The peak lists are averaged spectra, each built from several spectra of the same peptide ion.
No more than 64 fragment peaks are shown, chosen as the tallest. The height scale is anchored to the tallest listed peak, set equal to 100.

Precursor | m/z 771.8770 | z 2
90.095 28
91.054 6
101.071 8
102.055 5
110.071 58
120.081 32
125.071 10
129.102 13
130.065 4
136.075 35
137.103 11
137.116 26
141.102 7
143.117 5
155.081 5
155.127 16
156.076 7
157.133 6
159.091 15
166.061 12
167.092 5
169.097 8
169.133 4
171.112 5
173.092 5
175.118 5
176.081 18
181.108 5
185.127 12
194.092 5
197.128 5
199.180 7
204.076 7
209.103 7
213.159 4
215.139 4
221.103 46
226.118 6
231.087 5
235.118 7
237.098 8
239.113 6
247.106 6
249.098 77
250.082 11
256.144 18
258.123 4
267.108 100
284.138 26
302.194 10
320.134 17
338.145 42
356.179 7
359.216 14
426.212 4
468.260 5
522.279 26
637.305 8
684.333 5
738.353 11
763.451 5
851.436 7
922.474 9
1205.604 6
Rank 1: EHAPWALTDYGFK[+8.0142] [99%]
Mods: a heavy SILAC label on K13
Elemental formula: C67[13C]6H99N15[15N]2O20
Monoisotopic mass: 1541.7394 Da
Cleavages seen: 10 of 12
Source protein: 3-isopropylmalate dehydratase small subunit (leuD, P30126)
Order taken from the database: E1-H2, P4-W5
Peak assignments: a1 at 102.055, immonium H at 110.071, immonium F at 120.081, immonium Y at 136.075, y1-H2O at 137.116, int AP-CO at 141.102, y1 at 155.127, int AL-CO at 157.133, immonium W at 159.091, int AP at 169.097, int HA-CO at 181.108, int AL at 185.127, int LT-H2O at 197.128, int HA at 209.103, int LT at 215.139, a2 at 239.113, b2-H2O at 249.098, int PW-CO at 256.144, int WA at 258.123, b2 at 267.108, int PW at 284.138, y2 at 302.194, b3-H2O at 320.134, b3 at 338.145, y3 at 359.216, int APWA at 426.212, int PWAL at 468.260, y4 at 522.279, y5 at 637.305, int PWALTD at 684.333, y6 at 738.353, y7 at 851.436, y8 at 922.474, y10 at 1205.604

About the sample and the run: The analysed material came from Escherichia coli. Fragmentation mode: HCD.